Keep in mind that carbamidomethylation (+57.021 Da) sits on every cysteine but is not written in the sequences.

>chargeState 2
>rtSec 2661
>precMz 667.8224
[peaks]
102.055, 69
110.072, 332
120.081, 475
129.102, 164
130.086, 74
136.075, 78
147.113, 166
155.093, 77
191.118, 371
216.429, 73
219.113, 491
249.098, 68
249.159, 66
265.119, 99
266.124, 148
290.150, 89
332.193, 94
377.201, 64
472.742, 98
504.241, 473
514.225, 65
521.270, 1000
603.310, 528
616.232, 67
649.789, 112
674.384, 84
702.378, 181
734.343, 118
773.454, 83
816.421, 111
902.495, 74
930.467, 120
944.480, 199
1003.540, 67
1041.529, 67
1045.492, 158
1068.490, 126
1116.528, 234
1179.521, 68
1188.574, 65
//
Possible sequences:
- DSETEVEELRK - 90%
Elemental formula: C54H91N15O24
Calculated mass: 1333.6361 Da
Precursor error: -4.4 ppm
Explained intensity: 11%
Backbone bonds with an ion: 5 of 10
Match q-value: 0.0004
Protein: Oxidation resistance protein 1 (Oxr1, Q4KMM3)
Organism: Mus musculus
Residues whose order the peaks leave open: D1-E3, E7-R10
Peak identities: 147.113 = y1 | 674.384 = y5 | 773.454 = y6 | 902.495 = y7 | 1003.540 = y8 | 129.102 = y1-18 | 130.086 = y1-17 | 102.055 = imm. E

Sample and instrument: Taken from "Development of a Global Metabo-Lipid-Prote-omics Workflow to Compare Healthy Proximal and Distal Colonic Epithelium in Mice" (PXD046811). In terms of species, the sample is from Mus musculus. enzyme=trypsin. Instrument: Q Exactive HF-X, HCD.